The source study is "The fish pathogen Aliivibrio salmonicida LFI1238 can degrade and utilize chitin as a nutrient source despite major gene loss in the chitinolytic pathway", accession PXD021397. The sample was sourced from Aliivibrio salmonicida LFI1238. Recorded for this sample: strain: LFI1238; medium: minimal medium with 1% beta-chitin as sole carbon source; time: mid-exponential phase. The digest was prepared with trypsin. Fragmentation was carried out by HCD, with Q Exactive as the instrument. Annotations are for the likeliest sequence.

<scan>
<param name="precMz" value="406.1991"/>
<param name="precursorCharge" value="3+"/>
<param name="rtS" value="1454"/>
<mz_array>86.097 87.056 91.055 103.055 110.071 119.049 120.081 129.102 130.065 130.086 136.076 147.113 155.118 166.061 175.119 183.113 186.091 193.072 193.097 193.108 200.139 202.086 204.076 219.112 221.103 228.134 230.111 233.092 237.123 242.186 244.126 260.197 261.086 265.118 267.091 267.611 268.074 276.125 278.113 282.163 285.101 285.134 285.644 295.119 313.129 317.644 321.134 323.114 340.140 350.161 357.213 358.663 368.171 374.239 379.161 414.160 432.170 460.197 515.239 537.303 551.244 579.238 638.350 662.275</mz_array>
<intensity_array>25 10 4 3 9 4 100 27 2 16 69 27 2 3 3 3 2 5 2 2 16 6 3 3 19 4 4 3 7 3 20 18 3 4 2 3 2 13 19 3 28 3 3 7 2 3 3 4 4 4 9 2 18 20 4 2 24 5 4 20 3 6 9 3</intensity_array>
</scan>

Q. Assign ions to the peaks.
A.
- y(1), 147.113
- y(2), 260.197
- y(3), 374.239
- y(4), 537.303
- y(5), 638.350
- b(2), 285.101
- b(3), 432.170
- b(4), 579.238
- y(1)-H2O, 129.102
- y(1)-NH3, 130.086
- y(2)-H2O, 242.186
- y(3)-NH3, 357.213
- b(2)-CH4SO, 221.103
- b(2)-H2O, 267.091
- b(3)-CH4SO, 368.171
- b(3)-H2O, 414.160
- b(4)-CH4SO, 515.239
- b(5)-H2O, 662.275
- a(4), 551.244
- NL-CO internal, 200.139
- NL internal, 228.134
- TY-CO internal, 237.123
- TY internal, 265.118
- YN internal, 278.113
- HF internal, 285.134
- TYN internal, 379.161
- L/I immonium, 86.097
- N immonium, 87.056
- H immonium, 110.071
- F immonium, 120.081
- Y immonium, 136.076

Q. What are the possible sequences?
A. M[+15.9949]HFFTYNLK
Confidence in the match: very strong, 99%